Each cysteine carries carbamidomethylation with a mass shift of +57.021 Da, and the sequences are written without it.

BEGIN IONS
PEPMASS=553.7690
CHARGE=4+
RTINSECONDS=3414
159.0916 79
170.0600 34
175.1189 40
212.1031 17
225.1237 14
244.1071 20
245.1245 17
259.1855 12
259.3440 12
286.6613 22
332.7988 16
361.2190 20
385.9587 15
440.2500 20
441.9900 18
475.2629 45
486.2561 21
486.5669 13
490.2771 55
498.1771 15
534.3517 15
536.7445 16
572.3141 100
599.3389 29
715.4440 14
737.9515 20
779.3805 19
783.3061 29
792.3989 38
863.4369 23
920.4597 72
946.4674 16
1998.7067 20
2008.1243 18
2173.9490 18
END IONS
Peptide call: KLEDICPSTHNMDVPNVSR
Conf.: probable, 90%
Mods: only the fixed ones; Molecular formula: C91H150N28O32S2; Calculated monoisotopic mass: 2211.0412 Da; Precursor error: +2.6 ppm; Share of listed intensity explained: 33%; Bonds covered: 6 of 18; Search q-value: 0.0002; Protein match: Eukaryotic translation initiation factor 5A (eif5a2, A0A671YVD4); Location: 69-87; Measured neutral mass: 2211.047 Da; Order taken from the database: K1-D4, C6-V14, V17-S18
Labelled peaks:
* 572.3141 = y5
* 475.2629 = y4
* 175.1189 = y1
* 599.3389 = b5
* 286.6613 = y5 2+
* 486.2561 = b4
* 361.2190 = y3
* 245.1245 = y2-NH3
* 498.1771 = HNMD internal

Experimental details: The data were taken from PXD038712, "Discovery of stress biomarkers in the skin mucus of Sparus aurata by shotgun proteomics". This sample is of Sparus aurata origin. Recorded for this sample: material: skin mucus; treatment: hypoxia. Protein cleavage by trypsin. Tandem mass spectra were obtained on Q Exactive.